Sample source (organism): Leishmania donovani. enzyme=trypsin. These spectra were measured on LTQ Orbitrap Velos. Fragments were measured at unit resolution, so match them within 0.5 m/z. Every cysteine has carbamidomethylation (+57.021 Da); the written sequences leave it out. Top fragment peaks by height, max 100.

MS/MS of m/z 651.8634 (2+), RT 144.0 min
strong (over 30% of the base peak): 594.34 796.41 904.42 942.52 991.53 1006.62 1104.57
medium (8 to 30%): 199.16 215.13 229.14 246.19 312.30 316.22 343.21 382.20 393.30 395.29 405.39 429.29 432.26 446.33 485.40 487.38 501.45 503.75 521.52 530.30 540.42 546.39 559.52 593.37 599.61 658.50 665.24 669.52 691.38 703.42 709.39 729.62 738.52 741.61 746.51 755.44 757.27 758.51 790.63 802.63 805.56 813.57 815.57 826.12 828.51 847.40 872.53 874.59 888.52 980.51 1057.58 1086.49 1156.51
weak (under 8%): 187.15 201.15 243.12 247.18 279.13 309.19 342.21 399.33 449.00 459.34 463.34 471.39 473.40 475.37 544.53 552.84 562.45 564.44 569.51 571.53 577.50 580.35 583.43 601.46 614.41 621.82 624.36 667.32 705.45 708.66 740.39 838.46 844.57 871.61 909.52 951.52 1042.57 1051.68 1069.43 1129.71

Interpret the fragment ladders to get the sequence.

The neutral mass is 1301.712 Da for the 2+ precursor at m/z 651.8634.

y series | from C-terminus | start H2O + H+ (19.018):
y2 246.19: +227.17 = a gap that may be A + R, or K/Q + V, or L/I + N (this step gives no order)
y3 393.30: +147.11 = F
y4 540.42: +147.12 = F
y5 703.42: +163.00 = Y
y7 904.42: +201.00 = a gap that may be N + S (this step gives no order)
y8 991.53: +87.11 = S
y9 1104.57: +113.04 = L/I
Step from the last y ion to MH+: 198.15 = a gap that may be P + T, or V + V (this step gives no order)

For the b series, read from the N-terminus and start from a proton (1.007):
b2 199.16: +198.15 = a gap that may be P + T, or V + V (this step gives no order)
b3 312.30: +113.14 = L/I
b4 399.33: +87.03 = S
b 1057.58: +658.25 = an unresolved gap
b 1156.51: +98.93 = V
MH+ - H2O - last b ion: 128.20 = K/Q

These singly charged ions give only part of the sequence: <198.15>LS<201.00>YFFV(K/Q). I and L are not distinguished.

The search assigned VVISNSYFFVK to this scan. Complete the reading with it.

198.15 Da is VV, whose residues add up to 198.137.
201.00 Da is NS, whose residues add up to 201.075.
Peptide mass: 1301.702 Da (calculated).

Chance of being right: 99%
Fragment assignments: 246.19 y2+, 393.30 y3+, 540.42 y4+, 703.42 y5+, 904.42 y7+, 991.53 y8+, 1104.57 y9+, 552.84 y9++, 199.16 b2+, 312.30 b3+, 399.33 b4+, 1057.58 b9+, 1156.51 b10+, 229.14 y2-NH3+, 583.43 b6-NH3+